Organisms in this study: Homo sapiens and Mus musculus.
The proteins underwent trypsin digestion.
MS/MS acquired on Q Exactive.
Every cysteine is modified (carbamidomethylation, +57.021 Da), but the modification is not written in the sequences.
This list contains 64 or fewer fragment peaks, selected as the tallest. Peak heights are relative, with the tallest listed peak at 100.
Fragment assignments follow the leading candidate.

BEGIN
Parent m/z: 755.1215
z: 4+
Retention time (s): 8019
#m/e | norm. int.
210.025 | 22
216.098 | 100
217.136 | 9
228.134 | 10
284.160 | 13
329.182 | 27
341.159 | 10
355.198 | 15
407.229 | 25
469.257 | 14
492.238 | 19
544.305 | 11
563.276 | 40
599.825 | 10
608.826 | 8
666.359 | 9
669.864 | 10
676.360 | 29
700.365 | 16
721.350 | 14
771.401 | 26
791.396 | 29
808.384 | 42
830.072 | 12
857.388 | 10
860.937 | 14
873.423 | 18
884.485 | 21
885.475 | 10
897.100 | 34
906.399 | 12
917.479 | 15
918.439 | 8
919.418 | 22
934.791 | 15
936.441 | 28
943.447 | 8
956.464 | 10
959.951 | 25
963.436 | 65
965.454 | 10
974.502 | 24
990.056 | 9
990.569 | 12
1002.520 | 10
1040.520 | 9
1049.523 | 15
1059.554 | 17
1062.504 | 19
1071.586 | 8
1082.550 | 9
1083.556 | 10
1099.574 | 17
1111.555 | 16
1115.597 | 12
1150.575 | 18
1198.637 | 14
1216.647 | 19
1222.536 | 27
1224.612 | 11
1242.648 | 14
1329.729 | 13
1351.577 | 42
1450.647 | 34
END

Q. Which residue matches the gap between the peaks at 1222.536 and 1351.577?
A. The gap is 129.041, which matches glutamate (E), residue mass 129.043.

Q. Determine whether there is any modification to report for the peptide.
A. No modification to report.

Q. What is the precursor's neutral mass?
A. In daltons, 3016.457, from (m/z − 1.00728) × 4.

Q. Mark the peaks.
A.
y3: 492.238
y4: 563.276
y5: 676.360
y8: 963.436
y9: 1062.504
y10: 1222.536
y11: 1351.577
y12: 1450.647
y16^2: 959.951
y22^3: 873.423
y23^3: 897.100
y24^3: 934.791
b2: 216.098
b3: 329.182
b10: 1099.574
b10-NH3: 1082.550
a10: 1071.586
NL internal: 228.134
PGW internal: 341.159
PGWK internal: 469.257
b10-NH3 13C: 1083.556

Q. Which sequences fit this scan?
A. TNLAMMRPALPGWKVECVGDDIAWMR
Assignment confidence: 99%
Not ruled out: -